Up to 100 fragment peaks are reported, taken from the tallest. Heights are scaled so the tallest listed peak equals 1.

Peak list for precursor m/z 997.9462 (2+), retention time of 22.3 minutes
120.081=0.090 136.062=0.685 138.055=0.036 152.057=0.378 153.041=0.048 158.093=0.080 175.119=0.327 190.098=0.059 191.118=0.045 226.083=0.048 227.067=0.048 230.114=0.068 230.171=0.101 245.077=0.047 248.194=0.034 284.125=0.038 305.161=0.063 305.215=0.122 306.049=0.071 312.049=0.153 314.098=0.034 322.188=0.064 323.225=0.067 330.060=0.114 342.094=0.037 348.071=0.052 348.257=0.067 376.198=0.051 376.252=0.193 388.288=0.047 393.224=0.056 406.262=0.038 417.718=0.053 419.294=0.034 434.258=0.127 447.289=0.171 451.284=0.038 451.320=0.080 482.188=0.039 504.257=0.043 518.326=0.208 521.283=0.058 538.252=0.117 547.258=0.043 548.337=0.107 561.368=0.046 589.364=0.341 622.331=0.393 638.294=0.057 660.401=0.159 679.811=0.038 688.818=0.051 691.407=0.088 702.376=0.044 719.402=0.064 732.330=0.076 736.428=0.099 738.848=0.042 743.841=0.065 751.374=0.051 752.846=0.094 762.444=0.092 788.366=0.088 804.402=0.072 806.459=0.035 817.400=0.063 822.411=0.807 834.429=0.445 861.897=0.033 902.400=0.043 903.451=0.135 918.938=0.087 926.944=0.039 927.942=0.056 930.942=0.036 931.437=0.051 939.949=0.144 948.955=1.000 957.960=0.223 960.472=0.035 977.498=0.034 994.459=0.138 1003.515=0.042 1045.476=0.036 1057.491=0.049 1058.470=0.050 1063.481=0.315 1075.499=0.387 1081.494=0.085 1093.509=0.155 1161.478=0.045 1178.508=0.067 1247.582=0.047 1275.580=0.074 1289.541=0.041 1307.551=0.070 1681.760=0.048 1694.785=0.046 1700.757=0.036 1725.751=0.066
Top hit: [TMTpro]-EREDS[Phospho]GDAETQAFR
Chance of being right: 99%
Mods: a TMTpro tag on the N-terminus and phosphorylation on S5
Error: +3.8 ppm
Bond coverage: 11 of 13
Taxon: Mus musculus
Precursor neutral mass: 1993.878 Da
Order not shown by the fragments: R2-E3, G6-D7
Interpreted peaks: {"175.119": "y1", "322.188": "y2", "393.224": "y3", "521.283": "y4", "622.331": "y5", "751.374": "y6", "822.411": "y7", "994.459": "y9", "434.258": "b1", "719.402": "b3", "834.429": "b4", "158.093": "y1-NH3", "305.161": "y2-NH3", "376.198": "y3-NH3", "504.257": "y4-NH3", "804.402": "y7-H2O", "1063.481": "y10-H3PO4", "1178.508": "y11-H3PO4", "1307.551": "y12-H3PO4", "732.330": "y13-H3PO4++", "702.376": "b3-NH3", "817.400": "b4-NH3", "903.451": "b5-H3PO4", "960.472": "b6-H3PO4", "1075.499": "b7-H3PO4", "538.252": "b7-H3PO4++", "1275.580": "b9-H3PO4", "638.294": "b9-H3PO4++", "688.818": "b10-H3PO4++", "752.846": "b11-H3PO4++", "788.366": "b12-H3PO4++", "861.897": "b13-H3PO4++", "406.262": "a1", "691.407": "a3", "948.955": "p-H3PO4++", "227.067": "int ED-H2O", "230.114": "int TQ", "245.077": "int ED", "120.081": "imm F", "305.215": "tag ion"}

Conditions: Sample species: Mus musculus. The study looks for mechanisms of therapeutic escape in CRLF2-rearranged Ph-like acute lymphoblastic leukemia patient-derived xenografts treated in vivo with the JAK inhibitor ruxolitinib. Leukemia cells harvested at five treatment timepoints from two xenograft models were combined in one TMT16 phosphoproteomics pool. The pool was fractionated, and each run is one fraction. Experimental condition: run type: fraction series; material: leukemia cells from xenograft; health: CRLF2-rearranged Ph-like B-cell acute lymphoblastic leukemia; treatment: ruxolitinib in vivo; extract: TiO2 phosphopeptide enrichment; mixed channels: ruxolitinib 0, 3, 7, 28, 56 days in two xenograft models; fraction: 4. Digestion of the proteins employed trypsin. The spectra come from Q Exactive HF, and fragmentation was by HCD.